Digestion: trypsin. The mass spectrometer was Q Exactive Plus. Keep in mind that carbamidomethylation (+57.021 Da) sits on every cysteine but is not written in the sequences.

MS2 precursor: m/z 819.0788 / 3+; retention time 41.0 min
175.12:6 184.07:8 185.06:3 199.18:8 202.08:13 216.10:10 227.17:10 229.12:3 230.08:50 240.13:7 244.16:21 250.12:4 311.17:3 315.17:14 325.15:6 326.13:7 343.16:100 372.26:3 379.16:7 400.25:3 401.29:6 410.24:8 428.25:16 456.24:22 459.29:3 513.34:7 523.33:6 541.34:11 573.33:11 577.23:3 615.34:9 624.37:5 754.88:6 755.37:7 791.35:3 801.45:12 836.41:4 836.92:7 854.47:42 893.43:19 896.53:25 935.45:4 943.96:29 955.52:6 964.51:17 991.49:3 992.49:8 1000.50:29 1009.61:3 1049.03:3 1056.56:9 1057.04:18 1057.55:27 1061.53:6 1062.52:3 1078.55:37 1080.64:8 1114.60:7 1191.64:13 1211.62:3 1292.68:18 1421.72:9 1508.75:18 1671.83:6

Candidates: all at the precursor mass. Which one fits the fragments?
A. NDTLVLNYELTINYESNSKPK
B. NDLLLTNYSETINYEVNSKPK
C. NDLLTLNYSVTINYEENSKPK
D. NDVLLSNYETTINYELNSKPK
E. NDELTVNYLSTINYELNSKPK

The answer is B, NDLLLTNYSETINYEVNSKPK. Matched b and y fragment ions: 6 for A, 21 for B, 15 for C, 5 for D and 6 for E.

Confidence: 90%
Explained peaks:
int. LL-CO: 199.18
a2: 202.08
int. TN: 216.10
int. LL: 227.17
int. DL: 229.12
b2: 230.08
y2: 244.16
a3: 315.17
b3-H2O: 325.15
b3-NH3: 326.13
b3: 343.16
y3: 372.26
int. TNY: 379.16
a4: 428.25
b4: 456.24
y4: 459.29
y5: 573.33
y13^2+: 754.88
y7: 801.45
y14^2+: 836.41
y14^2+ iso1: 836.92
y15^2+: 893.43
y16-NH3^2+: 935.45
y16^2+: 943.96
y8: 964.51
y17-H2O^2+: 991.49
y17^2+: 1000.50
y18^2+: 1057.04
y18^2+ iso1: 1057.55
y9-NH3: 1061.53
y9: 1078.55
y10: 1191.64
y11: 1292.68
y12: 1421.72
y13: 1508.75
y14: 1671.83